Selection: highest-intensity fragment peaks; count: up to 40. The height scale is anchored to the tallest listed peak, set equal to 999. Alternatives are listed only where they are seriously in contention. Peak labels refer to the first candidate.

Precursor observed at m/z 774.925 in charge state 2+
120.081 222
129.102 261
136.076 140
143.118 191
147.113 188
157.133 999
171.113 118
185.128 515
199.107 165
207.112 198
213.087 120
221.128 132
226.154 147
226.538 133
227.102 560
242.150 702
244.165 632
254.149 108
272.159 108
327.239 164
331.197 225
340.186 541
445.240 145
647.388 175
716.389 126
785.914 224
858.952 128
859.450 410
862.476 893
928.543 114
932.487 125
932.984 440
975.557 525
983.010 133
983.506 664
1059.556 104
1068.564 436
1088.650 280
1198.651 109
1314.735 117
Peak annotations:
- imm. F, 120.08
- imm. Y, 136.08
- a2, 207.11
- PEL internal, 340.19
- y5, 647.39
- y8, 862.48
- y9, 975.56
- y10, 1088.65
- y12, 1314.74
Likeliest peptide: SFPELISGAPYVIR - 90%
Calculated mass: 1547.8348 Da
Share of listed intensity explained: 26%
From protein: Amino acid/amide ABC transporter membrane protein 1, HAAT family (Ferpe_0630, H9UB66)
Precursor neutral mass: 1547.835 Da

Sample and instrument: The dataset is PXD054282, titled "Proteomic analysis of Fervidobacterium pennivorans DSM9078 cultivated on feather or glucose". Species sampled: Fervidobacterium pennivorans DSM 9078. The sample: strain: DSM 9078; genome: CP003260. Protein cleavage by trypsin. The mass spectrometer was Orbitrap Exploris 480.